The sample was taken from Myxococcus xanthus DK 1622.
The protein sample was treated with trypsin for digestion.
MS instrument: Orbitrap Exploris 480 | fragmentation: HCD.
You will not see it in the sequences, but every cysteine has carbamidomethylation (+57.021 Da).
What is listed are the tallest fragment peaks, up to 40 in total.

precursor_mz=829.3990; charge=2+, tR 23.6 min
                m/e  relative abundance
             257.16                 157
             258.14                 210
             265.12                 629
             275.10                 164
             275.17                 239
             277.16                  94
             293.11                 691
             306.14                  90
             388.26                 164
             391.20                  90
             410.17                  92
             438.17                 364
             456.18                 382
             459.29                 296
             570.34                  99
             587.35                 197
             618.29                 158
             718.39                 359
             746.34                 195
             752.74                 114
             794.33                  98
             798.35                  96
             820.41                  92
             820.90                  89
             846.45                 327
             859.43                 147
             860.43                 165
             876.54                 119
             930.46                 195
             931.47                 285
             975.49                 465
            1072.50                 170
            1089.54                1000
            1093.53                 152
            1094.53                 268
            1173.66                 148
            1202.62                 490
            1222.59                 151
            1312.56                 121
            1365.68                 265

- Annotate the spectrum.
  1089.54 = y9, 293.11 = b2, 265.12 = a2, 1202.62 = y10, 975.49 = y8, 456.18 = b3, 438.17 = b3-H2O, 718.39 = y6, 846.45 = y7, 459.29 = y4, 1365.68 = y11, 275.17 = y2, 258.14 = y2-NH3, 587.35 = y5, 1072.50 = y9-NH3, 275.10 = b2-H2O, 388.26 = y3, 257.16 = y2-H2O, 794.33 = b6-H2O, 277.16 = internal-YL, 391.20 = internal-YLN

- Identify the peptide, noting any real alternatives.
  EYYLNEQMQAIQK [0.99]